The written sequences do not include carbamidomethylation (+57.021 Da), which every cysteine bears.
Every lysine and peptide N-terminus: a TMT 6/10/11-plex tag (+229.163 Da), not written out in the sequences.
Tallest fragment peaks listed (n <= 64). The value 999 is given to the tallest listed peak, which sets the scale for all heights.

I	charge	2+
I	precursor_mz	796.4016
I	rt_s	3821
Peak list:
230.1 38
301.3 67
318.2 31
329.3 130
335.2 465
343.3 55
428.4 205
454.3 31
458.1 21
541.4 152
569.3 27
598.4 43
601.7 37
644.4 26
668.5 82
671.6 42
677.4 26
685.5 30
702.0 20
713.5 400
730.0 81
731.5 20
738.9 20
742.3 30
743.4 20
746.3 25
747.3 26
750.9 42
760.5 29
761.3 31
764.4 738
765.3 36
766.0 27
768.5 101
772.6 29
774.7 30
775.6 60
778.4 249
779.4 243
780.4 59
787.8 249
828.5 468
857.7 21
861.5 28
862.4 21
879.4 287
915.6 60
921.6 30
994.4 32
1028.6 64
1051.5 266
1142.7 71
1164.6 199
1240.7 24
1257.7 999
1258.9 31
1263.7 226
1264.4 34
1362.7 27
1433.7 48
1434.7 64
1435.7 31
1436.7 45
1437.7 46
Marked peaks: 335.2: y(2) +CR | 677.4: y(5) +LND | 764.4: y(6) +S | 879.4: y(7) +D | 994.4: y(8) +D | 1051.5: y(9) +G | 1164.6: y(10) +L | 1263.7: y(11) +V | 329.3: b(1) +V | 428.4: b(2) +V | 541.4: b(3) +L | 598.4: b(4) +G | 713.5: b(5) +D | 828.5: b(6) +D | 915.6: b(7) +S | 1028.6: b(8) +L | 1142.7: b(9) +N | 1257.7: b(10) +D | 318.2: y(2)-NH3 | 746.3: y(6)-H2O | 747.3: y(6)-NH3 | 1240.7: b(10)-NH3 | 301.3: a(1) | 685.5: a(5) | 787.8: precursor-H2O^2 | 765.3: y(6) iso1 | 1258.9: b(10) iso1
Peptide: VVLGDDSLNDCR
Match confidence: high, 99%
Chemical formula: C62[13C]4H111N18[15N]O24S
Monoisotopic mass: 1590.7875 Da
Error: +0.7 ppm
Explained intensity: 74%
Cleavages seen: 10 of 11
Organism: Homo sapiens
Neutral mass: 1590.789 Da

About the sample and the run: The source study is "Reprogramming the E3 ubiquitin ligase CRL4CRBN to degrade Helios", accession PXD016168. The sample analysed here came from Homo sapiens. Digestion was done with trypsin. Tandem mass spectra were obtained on Orbitrap Fusion Lumos by means of CID fragmentation. Fragment m/z values are accurate only to about 0.5.